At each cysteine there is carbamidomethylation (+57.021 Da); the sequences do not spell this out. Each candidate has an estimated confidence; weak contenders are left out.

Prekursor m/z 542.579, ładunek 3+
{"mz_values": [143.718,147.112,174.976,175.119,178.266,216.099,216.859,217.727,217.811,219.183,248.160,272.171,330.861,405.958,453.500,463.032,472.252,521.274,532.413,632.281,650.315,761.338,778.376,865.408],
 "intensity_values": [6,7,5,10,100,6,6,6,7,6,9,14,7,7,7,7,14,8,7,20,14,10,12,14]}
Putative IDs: {"LRSDCESQECITK": "99%"}
Formula: C63H108N20O26S2
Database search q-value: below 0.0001
Protein: LanC-like protein 2 (LANCL2, A0A096NW13)
Position in protein: 165-177
Observed mass: 1624.715 Da
Residues the ladder does not order: L1-D4, C10-I11
Labelled peaks:
y1 147.112
y2 248.160
b4 472.252
y4 521.274
b5 632.281
y5 650.315
y6 778.376
y7 865.408

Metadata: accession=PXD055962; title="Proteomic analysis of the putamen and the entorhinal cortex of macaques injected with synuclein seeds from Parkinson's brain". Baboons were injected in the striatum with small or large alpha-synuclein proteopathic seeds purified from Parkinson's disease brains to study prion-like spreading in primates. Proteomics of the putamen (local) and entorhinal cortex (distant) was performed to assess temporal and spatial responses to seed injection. Recorded for this sample: organism: Papio (baboon). For digestion, trypsin was used. Instrument and fragmentation method: Orbitrap Fusion Lumos, HCD.